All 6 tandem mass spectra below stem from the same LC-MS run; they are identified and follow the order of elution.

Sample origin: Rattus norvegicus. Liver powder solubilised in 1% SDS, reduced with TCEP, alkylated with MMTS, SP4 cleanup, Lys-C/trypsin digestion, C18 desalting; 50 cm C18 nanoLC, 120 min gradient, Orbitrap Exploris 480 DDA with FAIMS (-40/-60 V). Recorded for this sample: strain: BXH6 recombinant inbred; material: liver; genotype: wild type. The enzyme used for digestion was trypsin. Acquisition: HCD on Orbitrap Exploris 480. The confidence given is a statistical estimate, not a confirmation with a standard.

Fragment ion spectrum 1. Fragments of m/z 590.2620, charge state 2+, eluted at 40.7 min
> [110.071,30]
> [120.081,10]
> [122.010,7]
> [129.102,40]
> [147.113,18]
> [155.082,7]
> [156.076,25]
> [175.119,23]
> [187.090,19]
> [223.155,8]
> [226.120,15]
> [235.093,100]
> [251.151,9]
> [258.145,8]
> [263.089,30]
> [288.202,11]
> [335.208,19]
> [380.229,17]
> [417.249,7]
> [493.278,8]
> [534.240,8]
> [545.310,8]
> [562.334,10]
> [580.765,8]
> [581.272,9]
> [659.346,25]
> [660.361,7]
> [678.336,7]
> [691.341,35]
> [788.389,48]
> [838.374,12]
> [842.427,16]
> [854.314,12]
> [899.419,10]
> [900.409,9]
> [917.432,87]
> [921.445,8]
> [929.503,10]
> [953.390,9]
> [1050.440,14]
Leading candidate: C(mmts)LEENQELR (almost certain)
Intensity explained: 47%
Interpreted peaks:
ion	m/z
a1	122.010
y1	175.119
a2	235.093
b2	263.089
y2	288.202
y3	417.249
y5	659.346
y6	788.389
y7-H2O	899.419
y7-NH3	900.409
y7	917.432

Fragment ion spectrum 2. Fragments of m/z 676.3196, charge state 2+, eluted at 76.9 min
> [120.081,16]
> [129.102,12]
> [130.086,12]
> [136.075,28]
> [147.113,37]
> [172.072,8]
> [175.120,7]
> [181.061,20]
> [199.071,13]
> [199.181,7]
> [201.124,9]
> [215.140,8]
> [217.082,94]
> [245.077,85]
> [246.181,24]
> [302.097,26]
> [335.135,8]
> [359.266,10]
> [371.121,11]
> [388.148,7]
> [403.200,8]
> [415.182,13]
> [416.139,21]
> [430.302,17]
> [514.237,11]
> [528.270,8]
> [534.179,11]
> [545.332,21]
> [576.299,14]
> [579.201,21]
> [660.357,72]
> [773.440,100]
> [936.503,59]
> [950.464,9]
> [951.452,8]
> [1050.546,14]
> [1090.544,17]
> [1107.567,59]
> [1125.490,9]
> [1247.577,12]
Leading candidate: DEGNYLDDALVK (highly likely)
Intensity explained: 81%
Interpreted peaks:
ion	m/z
y1-H2O	129.102
y1-NH3	130.086
imm. Y	136.075
y1	147.113
int GN	172.072
a2	217.082
b2	245.077
y2	246.181
b3	302.097
int GNY	335.135
y3	359.266
a4	388.148
int LDDA	415.182
b4	416.139
y4	430.302
y5	545.332
b5	579.201
y6	660.357
y7	773.440
y8	936.503
y9	1050.546
y10-NH3	1090.544
y10	1107.567

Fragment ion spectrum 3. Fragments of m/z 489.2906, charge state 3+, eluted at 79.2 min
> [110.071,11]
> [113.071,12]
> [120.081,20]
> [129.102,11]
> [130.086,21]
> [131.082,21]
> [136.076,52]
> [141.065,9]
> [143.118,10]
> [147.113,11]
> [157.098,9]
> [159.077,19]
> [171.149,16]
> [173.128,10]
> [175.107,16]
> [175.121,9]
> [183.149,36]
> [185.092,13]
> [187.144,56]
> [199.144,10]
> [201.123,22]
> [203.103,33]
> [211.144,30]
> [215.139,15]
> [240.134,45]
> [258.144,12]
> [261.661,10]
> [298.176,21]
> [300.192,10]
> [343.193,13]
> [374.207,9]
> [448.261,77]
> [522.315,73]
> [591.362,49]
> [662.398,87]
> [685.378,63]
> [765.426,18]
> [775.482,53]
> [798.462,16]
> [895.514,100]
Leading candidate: GTVVTIPIYPLHR (almost certain)
Intensity explained: 66%
Interpreted peaks:
ion	m/z
imm. H	110.071
a2	131.082
imm. Y	136.076
b2-H2O	141.065
b2	159.077
int VV-CO	171.149
int TV-CO	173.128
y1	175.121
int IP-CO	183.149
int TI-CO	187.144
int VV	199.144
int TV	201.123
int IP	211.144
int TI	215.139
b3-H2O	240.134
b3	258.144
y4^2	261.661
int TVV	300.192
y5^2	343.193
int PIY	374.207
y7^2	448.261
y4	522.315
y5	685.378
y6	798.462
y7	895.514

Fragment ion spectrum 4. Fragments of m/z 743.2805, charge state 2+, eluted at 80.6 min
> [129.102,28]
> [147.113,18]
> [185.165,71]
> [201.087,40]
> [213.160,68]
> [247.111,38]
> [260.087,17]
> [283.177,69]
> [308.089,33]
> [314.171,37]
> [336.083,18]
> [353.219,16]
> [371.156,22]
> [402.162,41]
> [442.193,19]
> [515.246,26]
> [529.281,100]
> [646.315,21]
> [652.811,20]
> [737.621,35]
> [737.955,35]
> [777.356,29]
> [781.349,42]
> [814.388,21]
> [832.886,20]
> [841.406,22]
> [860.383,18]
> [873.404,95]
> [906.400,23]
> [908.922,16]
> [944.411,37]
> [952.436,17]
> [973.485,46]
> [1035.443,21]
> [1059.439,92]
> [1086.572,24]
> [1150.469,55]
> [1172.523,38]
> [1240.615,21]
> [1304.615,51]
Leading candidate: C(mmts)WDEEMLDDAGR (highly likely)
Intensity explained: 14%
Interpreted peaks:
ion	m/z
a2	308.089
b2	336.083
y6	646.315
y7	777.356
y8	906.400
y9	1035.443
y10	1150.469
Likely interfering peptide: EALIDYGEEFSGR (2+), giving b2 201.087, b3 314.171, y7 781.349, y8 944.411, y9 1059.439, y10 1172.523

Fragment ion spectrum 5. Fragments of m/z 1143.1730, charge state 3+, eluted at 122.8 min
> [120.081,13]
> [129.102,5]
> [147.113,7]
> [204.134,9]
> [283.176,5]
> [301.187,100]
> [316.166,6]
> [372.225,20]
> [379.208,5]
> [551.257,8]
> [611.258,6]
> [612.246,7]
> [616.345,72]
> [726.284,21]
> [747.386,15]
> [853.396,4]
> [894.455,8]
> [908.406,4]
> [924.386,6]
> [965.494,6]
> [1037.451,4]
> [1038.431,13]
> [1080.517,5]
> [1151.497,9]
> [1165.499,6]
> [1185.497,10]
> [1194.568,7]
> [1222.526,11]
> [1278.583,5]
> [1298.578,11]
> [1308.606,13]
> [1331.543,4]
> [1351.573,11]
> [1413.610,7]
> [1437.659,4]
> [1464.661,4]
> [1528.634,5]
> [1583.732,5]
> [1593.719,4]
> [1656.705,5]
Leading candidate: KADYQTVDDEIEANIEEIEANEEDIGDGFR (highly likely)
Intensity explained: 18%
Interpreted peaks:
ion	m/z
imm. F	120.081
y3	379.208
y5	551.257
b15^2	853.396
y8	908.406
y9	1037.451
y10	1151.497
b10	1165.499
y11	1222.526
b11	1278.583
y12	1351.573
y13	1464.661

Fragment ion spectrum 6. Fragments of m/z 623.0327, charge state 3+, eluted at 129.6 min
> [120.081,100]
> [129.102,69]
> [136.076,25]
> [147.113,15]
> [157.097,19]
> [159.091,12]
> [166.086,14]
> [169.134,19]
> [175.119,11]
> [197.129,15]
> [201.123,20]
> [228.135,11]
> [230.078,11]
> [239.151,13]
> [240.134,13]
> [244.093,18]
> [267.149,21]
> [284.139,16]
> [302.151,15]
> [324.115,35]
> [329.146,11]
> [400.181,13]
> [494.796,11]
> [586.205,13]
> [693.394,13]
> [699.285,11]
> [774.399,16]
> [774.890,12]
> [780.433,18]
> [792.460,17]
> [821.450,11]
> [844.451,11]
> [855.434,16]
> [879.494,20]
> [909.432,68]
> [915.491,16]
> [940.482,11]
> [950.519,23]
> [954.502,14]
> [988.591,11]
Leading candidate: IPFPVPEVPVVFQGLTK (highly likely)
Intensity explained: 36%
Interpreted peaks:
ion	m/z
imm. F	120.081
y1-H2O	129.102
y1	147.113
y4-NH3^2	201.123
y9^2	494.796
y6	693.394
b7	780.433
y7	792.460
b8	879.494
y9	988.591